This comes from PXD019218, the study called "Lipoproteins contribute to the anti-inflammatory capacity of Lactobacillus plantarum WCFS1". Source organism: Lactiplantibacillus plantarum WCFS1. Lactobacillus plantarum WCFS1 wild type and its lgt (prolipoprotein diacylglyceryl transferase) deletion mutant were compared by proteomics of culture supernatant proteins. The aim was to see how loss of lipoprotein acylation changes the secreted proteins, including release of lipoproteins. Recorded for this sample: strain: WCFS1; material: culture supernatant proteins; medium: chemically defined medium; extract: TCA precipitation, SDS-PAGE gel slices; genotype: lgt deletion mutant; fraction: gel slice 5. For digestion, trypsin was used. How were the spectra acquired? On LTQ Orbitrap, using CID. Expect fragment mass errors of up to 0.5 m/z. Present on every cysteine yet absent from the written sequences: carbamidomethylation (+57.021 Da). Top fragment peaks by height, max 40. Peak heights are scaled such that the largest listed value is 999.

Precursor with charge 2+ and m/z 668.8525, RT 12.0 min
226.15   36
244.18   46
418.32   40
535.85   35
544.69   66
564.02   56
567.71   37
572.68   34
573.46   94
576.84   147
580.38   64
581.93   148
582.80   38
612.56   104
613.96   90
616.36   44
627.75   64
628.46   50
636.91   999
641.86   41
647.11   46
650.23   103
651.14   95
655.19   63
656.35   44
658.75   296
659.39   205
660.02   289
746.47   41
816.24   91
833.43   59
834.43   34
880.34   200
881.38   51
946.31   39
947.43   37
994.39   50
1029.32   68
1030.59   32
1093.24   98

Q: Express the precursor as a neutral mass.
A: 1335.690 Da, where the mass equals 2 times (m/z − 1.00728).

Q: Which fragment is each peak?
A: 226.15 y2-H2O, 244.18 y2, 567.71 y10-H2O^2, 576.84 y10^2, 612.56 y11^2, 655.19 y5, 660.02 prec-H2O^2, 880.34 y7, 881.38 y7 iso1, 946.31 b9, 994.39 y8

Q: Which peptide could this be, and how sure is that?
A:
1. IAGTNPKTYM[Oxidation]PK, probability 99%

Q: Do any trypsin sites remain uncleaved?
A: The count is 1, after K7.

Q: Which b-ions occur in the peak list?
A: b9.

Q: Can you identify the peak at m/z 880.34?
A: The m/z 880.34 peak is y7, meaning the last 7 residues (PKTYMPK), charge 1+.